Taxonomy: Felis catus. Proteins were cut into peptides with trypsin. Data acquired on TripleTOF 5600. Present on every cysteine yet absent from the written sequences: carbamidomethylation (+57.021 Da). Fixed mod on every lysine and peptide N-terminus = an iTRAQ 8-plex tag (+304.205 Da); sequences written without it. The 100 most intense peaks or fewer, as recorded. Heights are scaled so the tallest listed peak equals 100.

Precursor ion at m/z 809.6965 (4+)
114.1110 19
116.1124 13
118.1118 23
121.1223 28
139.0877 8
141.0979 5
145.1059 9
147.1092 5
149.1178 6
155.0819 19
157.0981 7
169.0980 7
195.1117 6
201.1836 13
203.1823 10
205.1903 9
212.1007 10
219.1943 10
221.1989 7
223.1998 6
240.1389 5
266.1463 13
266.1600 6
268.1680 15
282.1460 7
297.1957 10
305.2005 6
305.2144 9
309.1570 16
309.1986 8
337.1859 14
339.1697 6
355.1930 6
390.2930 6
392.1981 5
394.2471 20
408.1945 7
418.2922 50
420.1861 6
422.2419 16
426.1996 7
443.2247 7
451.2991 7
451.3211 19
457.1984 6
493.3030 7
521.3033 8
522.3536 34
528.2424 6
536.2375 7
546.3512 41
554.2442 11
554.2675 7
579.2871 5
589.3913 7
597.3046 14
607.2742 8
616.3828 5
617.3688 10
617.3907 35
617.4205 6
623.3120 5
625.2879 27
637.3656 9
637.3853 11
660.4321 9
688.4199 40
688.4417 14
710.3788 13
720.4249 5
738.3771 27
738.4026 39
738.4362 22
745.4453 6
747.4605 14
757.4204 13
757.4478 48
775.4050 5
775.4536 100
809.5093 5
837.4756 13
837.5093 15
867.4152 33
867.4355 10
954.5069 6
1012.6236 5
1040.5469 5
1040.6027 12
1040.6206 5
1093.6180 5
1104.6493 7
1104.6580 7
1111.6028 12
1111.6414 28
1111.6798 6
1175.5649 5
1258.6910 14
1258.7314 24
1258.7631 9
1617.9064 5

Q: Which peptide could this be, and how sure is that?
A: LQAASPPAAPPSGSQALEPGPGLVTDAK (secure)

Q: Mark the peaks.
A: reporter 114.1110; reporter 116.1124; reporter 118.1118; reporter 121.1223; GPG internal 212.1007; SPP internal 282.1460; tag ion 305.2144; PGPG internal 309.1570; PPAA internal 337.1859; b1 418.2922; PGPGL internal 422.2419; PPSGS internal 426.1996; y1 451.3211; y2 522.3536; PSGSQA internal 528.2424; b2 546.3512; a3 589.3913; b3 617.3907; y3 637.3853; a4 660.4321; b4 688.4199; y4-H2O 720.4249; y4 738.4362; b5-H2O 757.4478; b5 775.4536; y5 837.5093; b8 1040.6027; b9-H2O 1093.6180; y8 1104.6580; b9 1111.6414; y10 1258.7314

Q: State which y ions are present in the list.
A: y1, y2, y3, y4, y5, y8 and y10.

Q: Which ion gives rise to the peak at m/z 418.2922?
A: The peak at m/z 418.2922 belongs to b1, i.e. the first residue (L), charge 1+.